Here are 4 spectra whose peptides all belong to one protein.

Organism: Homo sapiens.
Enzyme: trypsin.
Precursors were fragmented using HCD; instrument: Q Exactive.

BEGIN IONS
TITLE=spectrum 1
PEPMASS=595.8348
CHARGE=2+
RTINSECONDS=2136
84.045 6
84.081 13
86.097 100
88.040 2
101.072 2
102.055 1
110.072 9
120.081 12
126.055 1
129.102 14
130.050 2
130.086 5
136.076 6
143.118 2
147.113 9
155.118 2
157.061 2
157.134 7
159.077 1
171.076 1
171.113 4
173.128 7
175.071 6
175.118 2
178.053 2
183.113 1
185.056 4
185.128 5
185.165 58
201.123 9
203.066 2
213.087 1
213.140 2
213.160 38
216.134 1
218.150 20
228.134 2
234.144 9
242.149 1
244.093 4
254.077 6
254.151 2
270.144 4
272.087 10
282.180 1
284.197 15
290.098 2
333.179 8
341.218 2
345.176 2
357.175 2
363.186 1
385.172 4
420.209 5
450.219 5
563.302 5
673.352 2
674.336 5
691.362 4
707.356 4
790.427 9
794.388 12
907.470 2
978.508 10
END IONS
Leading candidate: IVALSSSLSN(deam)AK, secure, 99%
Marked peaks:
ion	m/z
L/I immonium	86.097
a2	185.165
b2	213.160
y2	218.150
b3	284.197
y1-H2O	129.102
K-NH3 immonium	84.081
y8	794.388
y10	978.508
y1	147.113
y2-NH3	201.123
y3	333.179
int. AL-CO	157.134
int. SS	175.071
int. AL	185.128
y4	420.209
y1-NH3	130.086
y7	707.356
int. SN(deam)-H2O	185.056
int. VA	171.113
int. SN(deam)	203.066
y9	907.470
int. VA-CO	143.118
y7-H2O^2	345.176
int. SS-H2O	157.061

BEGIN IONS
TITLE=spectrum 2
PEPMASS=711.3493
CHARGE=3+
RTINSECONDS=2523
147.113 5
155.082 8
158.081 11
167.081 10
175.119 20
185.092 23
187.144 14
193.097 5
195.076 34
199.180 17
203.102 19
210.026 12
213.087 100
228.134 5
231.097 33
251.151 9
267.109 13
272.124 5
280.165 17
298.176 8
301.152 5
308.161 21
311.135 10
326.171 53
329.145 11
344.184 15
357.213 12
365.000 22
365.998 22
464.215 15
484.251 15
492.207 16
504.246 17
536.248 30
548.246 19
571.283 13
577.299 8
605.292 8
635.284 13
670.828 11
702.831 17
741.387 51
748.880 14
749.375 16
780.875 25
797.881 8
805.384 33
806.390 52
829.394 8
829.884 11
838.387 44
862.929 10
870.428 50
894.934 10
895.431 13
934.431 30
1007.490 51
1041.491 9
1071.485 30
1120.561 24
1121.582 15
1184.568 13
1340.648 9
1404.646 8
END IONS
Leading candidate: ETLLN(deam)GVGYLHEGLSPM(ox)ER, probable, 95%
Marked peaks:
ion	m/z
b2-H2O	213.087
b3-H2O	326.171
y15-CH4SO^2	806.390
y9-CH4SO	1007.490
y7-CH4SO	741.387
y8-CH4SO	870.428
y15^2	838.387
y7	805.384
b2	231.097
y8	934.431
y9^2	536.248
y9	1071.485
y14^2	780.875
int. SP	185.092
y1	175.119
y4	548.246
a2	203.102
y9-CH4SO^2	504.246
int. LSP-H2O	280.165
y12^2	702.831
b14^2	749.375
y4-CH4SO	484.251
b3	344.184
y14-CH4SO^2	748.880
y16^2+i	895.431
y5	635.284
y5-CH4SO	571.283
y10	1184.568
int. HE	267.109
y15-NH3^2	829.884
y12-CH4SO^2	670.828
int. N(deam)GVG	329.145
y16-CH4SO^2	862.929
int. SP-H2O	167.081
y16^2	894.934
int. LH	251.151
y12-CH4SO	1340.648
y15-H2O^2	829.394
y12	1404.646
int. LSP	298.176
int. N(deam)GV	272.124

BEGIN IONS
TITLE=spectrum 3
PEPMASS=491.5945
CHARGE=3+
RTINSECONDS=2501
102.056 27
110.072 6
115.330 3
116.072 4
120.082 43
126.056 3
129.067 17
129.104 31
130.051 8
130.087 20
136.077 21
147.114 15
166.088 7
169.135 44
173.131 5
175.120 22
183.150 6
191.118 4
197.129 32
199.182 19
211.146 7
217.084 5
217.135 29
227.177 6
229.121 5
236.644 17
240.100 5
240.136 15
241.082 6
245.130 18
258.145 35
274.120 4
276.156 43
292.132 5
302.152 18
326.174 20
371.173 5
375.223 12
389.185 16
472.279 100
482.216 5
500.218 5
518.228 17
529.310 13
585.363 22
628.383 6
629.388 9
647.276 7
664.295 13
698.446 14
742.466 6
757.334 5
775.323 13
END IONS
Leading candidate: PFGSEEQLLPVEK, secure, 99%
Marked peaks:
ion	m/z
y4	472.279
int. PV-CO	169.135
F immonium	120.082
y2	276.156
y2-H2O	258.145
int. PV	197.129
y1-H2O	129.104
a2	217.135
E immonium	102.056
y5	585.363
int. PVE	326.174
y1-NH3	130.087
int. LL-CO	199.182
b2	245.130
b3	302.152
b5	518.228
y4^2	236.644
b4	389.185
y1	147.114
y6	698.446
b7	775.323
y3	375.223
b6	647.276
int. LP	211.146
int. LP-CO	183.150
int. LL	227.177
int. SE	217.084
b5-H2O	500.218
int. VE	229.121
b4-H2O	371.173
int. FGS	292.132
int. FGS-H2O	274.120

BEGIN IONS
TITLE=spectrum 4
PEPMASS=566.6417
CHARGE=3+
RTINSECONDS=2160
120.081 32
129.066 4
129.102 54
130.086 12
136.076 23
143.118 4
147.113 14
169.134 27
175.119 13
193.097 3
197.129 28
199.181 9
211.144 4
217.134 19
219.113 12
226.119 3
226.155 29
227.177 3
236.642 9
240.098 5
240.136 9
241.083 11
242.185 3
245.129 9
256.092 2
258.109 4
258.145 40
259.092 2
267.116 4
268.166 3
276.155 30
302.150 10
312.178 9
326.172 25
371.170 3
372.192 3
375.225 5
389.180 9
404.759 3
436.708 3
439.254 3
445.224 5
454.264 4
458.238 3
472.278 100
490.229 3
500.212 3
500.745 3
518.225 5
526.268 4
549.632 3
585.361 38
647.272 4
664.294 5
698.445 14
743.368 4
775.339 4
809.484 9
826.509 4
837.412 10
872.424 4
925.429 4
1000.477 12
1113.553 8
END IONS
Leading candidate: PKPFGSEEQLLPVEK, secure, 99%
Marked peaks:
ion	m/z
y4	472.278
y1-H2O	129.102
y2-H2O	258.145
y5	585.361
F immonium	120.081
y2	276.155
b2	226.155
int. PV	197.129
int. PV-CO	169.134
int. PVE	326.172
int. PF-CO	217.134
y6	698.445
y1	147.113
y1-NH3	130.086
b9	1000.477
int. EE-H2O	241.083
int. PFG	302.150
int. PF	245.129
y4^2	236.642
int. PFGS	389.180
int. LL-CO	199.181
y7-NH3	809.484
b10	1113.553
int. PFGSE	518.225
int. EQ-H2O	240.098
y3	375.225
int. PFGSEE	647.272
y4-H2O	454.264
int. EQ	258.109
y7	826.509
b7	743.368
b8	872.424
int. LP	211.144
b9^2	500.745
b7^2	372.192
int. LPVE	439.254
b8^2	436.708
int. LL	227.177
int. EE	259.092

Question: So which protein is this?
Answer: U5 small nuclear ribonucleoprotein 200 kDa helicase (SNRNP200, O75643).